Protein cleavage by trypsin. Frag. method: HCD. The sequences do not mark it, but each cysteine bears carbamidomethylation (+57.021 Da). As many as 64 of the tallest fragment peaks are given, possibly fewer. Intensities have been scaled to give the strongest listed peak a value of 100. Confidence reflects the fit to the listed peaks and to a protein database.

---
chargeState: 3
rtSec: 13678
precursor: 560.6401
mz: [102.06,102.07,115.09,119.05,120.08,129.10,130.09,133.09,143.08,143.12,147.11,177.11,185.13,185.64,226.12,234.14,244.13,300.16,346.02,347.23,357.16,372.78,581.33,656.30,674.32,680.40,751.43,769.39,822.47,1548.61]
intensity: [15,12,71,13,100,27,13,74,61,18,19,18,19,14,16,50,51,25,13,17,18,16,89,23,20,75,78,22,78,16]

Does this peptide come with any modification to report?
No modifications to list.

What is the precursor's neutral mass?
The neutral mass is 1678.898 Da, from (m/z − 1.00728) × 3.

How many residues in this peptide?
Residue count: 17.

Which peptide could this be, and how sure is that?
* AATMIGEIAAAVSFISK, probability 0.99

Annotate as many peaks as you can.
* 102.06 = imm(E)
* 115.09 = a2
* 120.08 = imm(F)
* 129.10 = y1-H2O
* 130.09 = y1-NH3
* 143.08 = b2
* 147.11 = y1
* 185.13 = internal IA
* 226.12 = b3-H2O
* 234.14 = y2
* 244.13 = b3
* 300.16 = internal IGE
* 347.23 = y3
* 357.16 = b4-H2O
* 581.33 = y5
* 656.30 = b7-H2O
* 674.32 = b7
* 680.40 = y6
* 751.43 = y7
* 769.39 = b8-H2O
* 822.47 = y8

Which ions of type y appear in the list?
y1, y2, y3, y5, y6, y7 and y8.

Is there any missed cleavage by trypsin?
Zero missed sites.